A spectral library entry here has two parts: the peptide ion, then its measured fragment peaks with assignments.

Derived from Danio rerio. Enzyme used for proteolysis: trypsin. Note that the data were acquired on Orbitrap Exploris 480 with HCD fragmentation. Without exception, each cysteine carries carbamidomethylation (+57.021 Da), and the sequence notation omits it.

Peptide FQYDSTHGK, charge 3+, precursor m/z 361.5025
mass_to_charge = 110.0713; i = 122; label = imm. H
mass_to_charge = 120.0808; i = 1000; label = imm. F
mass_to_charge = 129.1022; i = 68; label = y1-H2O+
mass_to_charge = 130.0867; i = 21; label = y1-NH3+
mass_to_charge = 131.0493; i = 26
mass_to_charge = 131.0816; i = 37
mass_to_charge = 136.0758; i = 379; label = imm. Y
mass_to_charge = 141.0663; i = 12
mass_to_charge = 147.1129; i = 47; label = y1+
mass_to_charge = 159.0766; i = 51
mass_to_charge = 165.1024; i = 154
mass_to_charge = 175.0718; i = 14
mass_to_charge = 175.1189; i = 30
mass_to_charge = 186.0919; i = 13
mass_to_charge = 186.1243; i = 11; label = y2-H2O+
mass_to_charge = 195.0879; i = 24; label = int HG
mass_to_charge = 204.1347; i = 99; label = y2+
mass_to_charge = 213.0970; i = 12
mass_to_charge = 226.1557; i = 17
mass_to_charge = 233.0923; i = 23
mass_to_charge = 237.1238; i = 98
mass_to_charge = 239.1122; i = 18; label = int TH
mass_to_charge = 242.0802; i = 23
mass_to_charge = 244.1659; i = 124
mass_to_charge = 246.1242; i = 13
mass_to_charge = 247.1079; i = 130
mass_to_charge = 251.1030; i = 40; label = int YD-CO
mass_to_charge = 259.1084; i = 23; label = b2-NH3+
mass_to_charge = 264.1367; i = 18
mass_to_charge = 265.1441; i = 24; label = y5++
mass_to_charge = 267.1103; i = 14
mass_to_charge = 275.1030; i = 44
mass_to_charge = 276.1353; i = 40; label = b2+
mass_to_charge = 279.0978; i = 22; label = int YD
mass_to_charge = 322.1890; i = 15
mass_to_charge = 322.6545; i = 33; label = y6++
mass_to_charge = 326.1452; i = 18; label = int STH
mass_to_charge = 341.1937; i = 101; label = y3+
mass_to_charge = 380.1945; i = 16
mass_to_charge = 383.1697; i = 13; label = int STHG
mass_to_charge = 390.1312; i = 21
mass_to_charge = 395.1667; i = 19
mass_to_charge = 395.6753; i = 13; label = y7-NH3++
mass_to_charge = 404.1827; i = 23; label = y7++
mass_to_charge = 413.1791; i = 12
mass_to_charge = 419.2029; i = 11
mass_to_charge = 423.1622; i = 11
mass_to_charge = 436.2301; i = 72
mass_to_charge = 441.1750; i = 22; label = int DSTH
mass_to_charge = 442.2423; i = 47; label = y4+
mass_to_charge = 450.7013; i = 11
mass_to_charge = 456.2469; i = 12
mass_to_charge = 457.2488; i = 26
mass_to_charge = 459.2111; i = 59; label = y8-H2O++
mass_to_charge = 459.7052; i = 92; label = y8-NH3++
mass_to_charge = 479.2619; i = 36
mass_to_charge = 498.1939; i = 17
mass_to_charge = 511.2620; i = 15; label = y5-H2O+
mass_to_charge = 529.2734; i = 151; label = y5+
mass_to_charge = 547.2647; i = 17
mass_to_charge = 565.2737; i = 109
mass_to_charge = 604.2820; i = 16
mass_to_charge = 605.2640; i = 14
mass_to_charge = 609.2808; i = 10
mass_to_charge = 622.2955; i = 260
mass_to_charge = 626.2904; i = 26; label = y6-H2O+
mass_to_charge = 627.2834; i = 16
mass_to_charge = 644.3007; i = 229; label = y6+
mass_to_charge = 790.3121; i = 11
mass_to_charge = 807.3668; i = 16; label = y7+
Confidence: 99%

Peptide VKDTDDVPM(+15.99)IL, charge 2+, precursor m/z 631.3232
mass_to_charge = 110.0712; i = 28
mass_to_charge = 118.0870; i = 27
mass_to_charge = 120.0808; i = 87
mass_to_charge = 129.1024; i = 310
mass_to_charge = 132.1020; i = 113; label = y1+
mass_to_charge = 136.0759; i = 215
mass_to_charge = 147.0785; i = 23
mass_to_charge = 147.1131; i = 36
mass_to_charge = 153.1026; i = 62
mass_to_charge = 159.0920; i = 60
mass_to_charge = 166.0540; i = 83
mass_to_charge = 173.1281; i = 26
mass_to_charge = 181.0974; i = 123
mass_to_charge = 187.1077; i = 41
mass_to_charge = 197.1289; i = 36
mass_to_charge = 199.1809; i = 36
mass_to_charge = 201.1241; i = 64
mass_to_charge = 203.0660; i = 36
mass_to_charge = 211.1457; i = 44; label = b2-NH3+
mass_to_charge = 215.1399; i = 30
mass_to_charge = 217.0805; i = 36
mass_to_charge = 217.1214; i = 37
mass_to_charge = 228.1370; i = 26
mass_to_charge = 228.1715; i = 73; label = b2+
mass_to_charge = 229.1580; i = 53
mass_to_charge = 231.1348; i = 111
mass_to_charge = 233.1322; i = 77
mass_to_charge = 245.0962; i = 752
mass_to_charge = 245.1857; i = 169; label = y2+
mass_to_charge = 246.1933; i = 43
mass_to_charge = 261.1272; i = 45
mass_to_charge = 263.1064; i = 35
mass_to_charge = 267.1024; i = 29
mass_to_charge = 269.2326; i = 27
mass_to_charge = 270.1460; i = 54
mass_to_charge = 279.1362; i = 26
mass_to_charge = 283.1428; i = 33
mass_to_charge = 290.0853; i = 26
mass_to_charge = 302.1192; i = 43
mass_to_charge = 316.1574; i = 30
mass_to_charge = 330.1837; i = 79
mass_to_charge = 332.1110; i = 32; label = int DTD
mass_to_charge = 343.2005; i = 47; label = b3+
mass_to_charge = 345.0923; i = 25
mass_to_charge = 347.5790; i = 27
mass_to_charge = 358.1799; i = 193; label = int PM(+15.99)I
mass_to_charge = 383.2285; i = 49
mass_to_charge = 387.1931; i = 42; label = b7++
mass_to_charge = 389.7009; i = 25
mass_to_charge = 392.2226; i = 50; label = y3+
mass_to_charge = 413.1720; i = 27
mass_to_charge = 425.2760; i = 129; label = y4-CH4SO+
mass_to_charge = 435.7144; i = 116; label = b8++
mass_to_charge = 442.1887; i = 24
mass_to_charge = 447.1373; i = 90; label = int DTDD
mass_to_charge = 459.7003; i = 37
mass_to_charge = 460.1990; i = 44
mass_to_charge = 489.2758; i = 453; label = y4+
mass_to_charge = 495.2347; i = 39
mass_to_charge = 496.2254; i = 38
mass_to_charge = 497.8628; i = 28
mass_to_charge = 500.2206; i = 50; label = b9-H2O++
mass_to_charge = 509.2366; i = 40; label = b9++
mass_to_charge = 518.2101; i = 44
mass_to_charge = 519.7696; i = 36
mass_to_charge = 520.2819; i = 45
mass_to_charge = 528.1985; i = 45
mass_to_charge = 546.2056; i = 135
mass_to_charge = 549.7867; i = 33
mass_to_charge = 550.2874; i = 46
mass_to_charge = 559.2713; i = 126; label = b5+
mass_to_charge = 614.2448; i = 30
mass_to_charge = 646.3107; i = 43
mass_to_charge = 656.2952; i = 108; label = b6-H2O+
mass_to_charge = 674.2994; i = 275; label = b6+
mass_to_charge = 684.2919; i = 40
mass_to_charge = 702.2977; i = 64
mass_to_charge = 745.3742; i = 91; label = a7+
mass_to_charge = 755.3625; i = 147; label = b7-H2O+
mass_to_charge = 756.3494; i = 44; label = b7-NH3+
mass_to_charge = 771.3478; i = 42
mass_to_charge = 773.3676; i = 1000; label = b7+
mass_to_charge = 811.3886; i = 62
mass_to_charge = 854.3855; i = 37
mass_to_charge = 900.3882; i = 32
mass_to_charge = 918.3988; i = 90
mass_to_charge = 925.4615; i = 31
mass_to_charge = 953.4517; i = 147
mass_to_charge = 967.4474; i = 33
mass_to_charge = 970.4752; i = 33; label = y9-CH4SO+
mass_to_charge = 1000.4572; i = 37
mass_to_charge = 1017.4560; i = 271; label = b9+
mass_to_charge = 1019.4462; i = 42
mass_to_charge = 1130.5255; i = 35; label = b10+
Confidence: 99%